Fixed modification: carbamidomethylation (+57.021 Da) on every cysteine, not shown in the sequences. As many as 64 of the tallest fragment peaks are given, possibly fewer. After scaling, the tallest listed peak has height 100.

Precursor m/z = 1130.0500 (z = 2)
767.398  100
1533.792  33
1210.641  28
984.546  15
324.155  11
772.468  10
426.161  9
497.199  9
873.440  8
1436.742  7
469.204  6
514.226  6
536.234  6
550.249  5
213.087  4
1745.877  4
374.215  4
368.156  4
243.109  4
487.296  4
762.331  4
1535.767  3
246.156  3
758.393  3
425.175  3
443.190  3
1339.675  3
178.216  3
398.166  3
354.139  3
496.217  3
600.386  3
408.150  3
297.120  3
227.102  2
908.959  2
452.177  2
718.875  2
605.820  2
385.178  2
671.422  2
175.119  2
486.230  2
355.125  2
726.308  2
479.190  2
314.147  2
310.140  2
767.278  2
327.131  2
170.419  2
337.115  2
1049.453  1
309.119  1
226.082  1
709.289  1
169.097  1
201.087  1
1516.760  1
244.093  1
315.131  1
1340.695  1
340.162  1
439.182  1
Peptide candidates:
* AAENGAPDPPEPEPDTALLQAR | confident, 99%
Monoisotopic mass: 2258.0815 Da
Error: +1.7 ppm
Observed mass: 2258.085 Da
Assigned peaks:
* 169.097 = int. AP
* 175.119 = y1
* 201.087 = int. AE
* 213.087 = int. PD
* 226.082 = int. EN-H2O
* 227.102 = int. PE
* 243.109 = int. NGA
* 244.093 = int. EN
* 246.156 = y2
* 297.120 = int. AEN-H2O
* 310.140 = int. PDP
* 315.131 = int. AEN
* 324.155 = int. PPE
* 340.162 = int. NGAP
* 368.156 = b4-H2O
* 374.215 = y3
* 385.178 = int. PDTA
* 425.175 = b5-H2O
* 426.161 = b5-NH3
* 439.182 = int. DPPE
* 443.190 = b5
* 486.230 = a6
* 487.296 = y4
* 496.217 = b6-H2O
* 497.199 = b6-NH3
* 514.226 = b6
* 536.234 = int. PDPPE
* 550.249 = int. PPEPE
* 600.386 = y5
* 605.820 = y11++
* 671.422 = y6
* 718.875 = y13++
* 726.308 = b8
* 758.393 = y14-H2O++
* 767.398 = y14++
* 772.468 = y7
* 873.440 = y16++
* 908.959 = y17++
* 984.546 = y9
* 1049.453 = b11
* 1210.641 = y11
* 1339.675 = y12
* 1340.695 = y12 M+1
* 1436.742 = y13
* 1516.760 = y14-NH3
* 1533.792 = y14
* 1745.877 = y16

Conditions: Sample conditions: run type: standard; material: synthetic tryptic peptide pool. MS instrument: Orbitrap Fusion ETD | fragmentation: HCD. Source: synthetic peptides.